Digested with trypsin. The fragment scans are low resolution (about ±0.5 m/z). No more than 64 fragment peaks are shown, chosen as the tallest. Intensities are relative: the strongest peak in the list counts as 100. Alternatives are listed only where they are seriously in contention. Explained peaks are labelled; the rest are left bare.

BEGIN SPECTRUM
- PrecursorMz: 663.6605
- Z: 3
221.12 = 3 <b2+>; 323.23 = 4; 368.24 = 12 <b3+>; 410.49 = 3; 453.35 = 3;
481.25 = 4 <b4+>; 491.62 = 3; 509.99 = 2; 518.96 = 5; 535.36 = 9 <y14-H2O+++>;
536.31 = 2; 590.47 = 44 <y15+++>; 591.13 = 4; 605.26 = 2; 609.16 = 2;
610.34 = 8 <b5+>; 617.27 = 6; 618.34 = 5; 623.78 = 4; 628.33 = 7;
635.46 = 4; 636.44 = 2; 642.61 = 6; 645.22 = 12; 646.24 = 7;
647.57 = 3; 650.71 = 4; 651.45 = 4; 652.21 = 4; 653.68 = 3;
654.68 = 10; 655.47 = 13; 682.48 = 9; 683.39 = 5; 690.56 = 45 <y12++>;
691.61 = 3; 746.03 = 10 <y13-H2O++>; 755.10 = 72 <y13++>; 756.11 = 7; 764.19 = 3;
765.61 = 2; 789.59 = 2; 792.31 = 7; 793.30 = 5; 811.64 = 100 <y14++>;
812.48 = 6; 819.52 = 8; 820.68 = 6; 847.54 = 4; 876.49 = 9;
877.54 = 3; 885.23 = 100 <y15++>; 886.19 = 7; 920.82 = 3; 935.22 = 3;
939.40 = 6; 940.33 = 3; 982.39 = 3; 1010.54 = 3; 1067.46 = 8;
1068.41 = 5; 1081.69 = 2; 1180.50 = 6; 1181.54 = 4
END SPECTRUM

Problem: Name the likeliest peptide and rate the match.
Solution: GYFIEPTVFADVKDEMK
Reliability: near certain

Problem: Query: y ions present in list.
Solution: y12, y13, y14 and y15.

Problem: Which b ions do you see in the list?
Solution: b2, b3, b4 and b5.

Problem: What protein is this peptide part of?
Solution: aldehyde dehydrogenase (NAD(+)) (CGI_10012671, K1QNT7), residues 397 to 413; number of other genes with the same peptide: 2.

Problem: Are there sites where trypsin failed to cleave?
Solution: After K13; 1 in total.